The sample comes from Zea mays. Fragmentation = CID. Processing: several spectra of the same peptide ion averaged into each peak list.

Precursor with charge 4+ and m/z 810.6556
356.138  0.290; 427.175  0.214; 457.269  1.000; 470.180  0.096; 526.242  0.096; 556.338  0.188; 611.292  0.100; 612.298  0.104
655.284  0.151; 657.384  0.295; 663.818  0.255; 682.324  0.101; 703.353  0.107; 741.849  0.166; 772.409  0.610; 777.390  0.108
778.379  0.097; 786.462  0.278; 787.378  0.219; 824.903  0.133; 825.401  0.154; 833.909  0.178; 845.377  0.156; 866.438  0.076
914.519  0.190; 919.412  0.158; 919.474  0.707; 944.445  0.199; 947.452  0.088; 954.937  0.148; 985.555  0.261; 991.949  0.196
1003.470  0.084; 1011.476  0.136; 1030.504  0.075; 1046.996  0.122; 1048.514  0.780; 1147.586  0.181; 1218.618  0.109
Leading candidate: AITTGWVHPSINQFNPEEAVEFDTVPNVK (prob. 90%)
Modified residues: none
Formula: C147H219N37O46
Monoisotopic mass: 3238.5935 Da
Explained intensity: 70%
Backbone bonds with an ion: 11 of 28
Residues whose order the peaks leave open: A1-H8, P9-Q13, F14-N15, P16-E18, P26-K29
Peak identities: y4 (457.269); y5 (556.338); y6 (657.384); y7 (772.409); y8 (919.474); y9 (1048.514); y10 (1147.586); y11 (1218.618); y14²⁺ (787.378); b8 (866.438); b13²⁺ (703.353); b15²⁺ (833.909); b18²⁺ (1011.476); b19²⁺ (1046.996); y9-H2O (1030.504); y14-H2O²⁺ (778.379); b15-H2O²⁺ (824.903); b15-NH3²⁺ (825.401); int PEE (356.138); int PEEA (427.175); int NPEE (470.180); int PEEAV (526.242); int PEEAVE (655.284)